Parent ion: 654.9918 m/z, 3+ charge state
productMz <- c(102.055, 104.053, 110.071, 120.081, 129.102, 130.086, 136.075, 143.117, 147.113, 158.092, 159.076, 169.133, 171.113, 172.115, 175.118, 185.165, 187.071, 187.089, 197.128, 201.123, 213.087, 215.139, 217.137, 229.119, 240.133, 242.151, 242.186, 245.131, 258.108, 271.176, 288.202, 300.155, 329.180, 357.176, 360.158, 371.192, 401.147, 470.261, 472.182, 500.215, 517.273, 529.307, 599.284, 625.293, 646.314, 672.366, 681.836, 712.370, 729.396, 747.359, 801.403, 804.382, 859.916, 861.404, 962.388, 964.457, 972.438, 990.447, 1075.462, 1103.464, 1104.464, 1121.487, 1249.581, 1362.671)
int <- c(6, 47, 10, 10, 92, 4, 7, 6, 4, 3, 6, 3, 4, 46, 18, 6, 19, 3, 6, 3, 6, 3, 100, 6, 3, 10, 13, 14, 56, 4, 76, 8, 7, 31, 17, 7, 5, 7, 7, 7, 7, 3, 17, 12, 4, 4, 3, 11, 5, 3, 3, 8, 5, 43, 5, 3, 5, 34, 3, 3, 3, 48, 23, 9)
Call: MLDAAVIKMEGGTENDLR
Chance of being right: 99%
Alternatives: none close
Mods: none; Chemical formula: C81H139N23O29S2; Calculated mass: 1961.9550 Da; Share of listed intensity explained: 69%; Cleavages seen: 13 of 17; Source protein: Serrate RNA effector molecule homolog (SRRT, Q9BXP5); Location: 249-266; Order not fixed by the main ion series: M1-L2, A4-V6, N15-D16
Peak annotations: 102.055 = E immonium; 104.053 = M immonium; 143.117 = internal AV-CO; 158.092 = y1-NH3; 159.076 = internal GT; 171.113 = internal AV; 175.118 = y1; 187.071 = internal DA; 201.123 = internal LD-CO; 217.137 = a2; 229.119 = internal LD; 242.151 = internal AAV; 242.186 = internal IK; 245.131 = b2; 258.108 = internal DAA; 271.176 = y2-NH3; 288.202 = y2; 300.155 = internal LDA; 357.176 = internal DAAV; 360.158 = b3; 371.192 = internal LDAA; 517.273 = y4; 625.293 = y11^2+; 646.314 = y5; 681.836 = y12^2+; 747.359 = y6; 804.382 = y7; 859.916 = y16^2+; 861.404 = y8; 972.438 = y9-H2O; 990.447 = y9; 1104.464 = y10-NH3; 1121.487 = y10; 1249.581 = y11; 1362.671 = y12

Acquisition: Source organism: Homo sapiens. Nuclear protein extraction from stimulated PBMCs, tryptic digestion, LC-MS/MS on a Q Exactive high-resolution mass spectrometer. Conditions of this sample: material: peripheral blood mononuclear cells; treatment: inflammatory stimulation; extract: nuclear proteins; method: Q Exactive LC-MS/MS. Protease: trypsin. Fragmentation was carried out by HCD.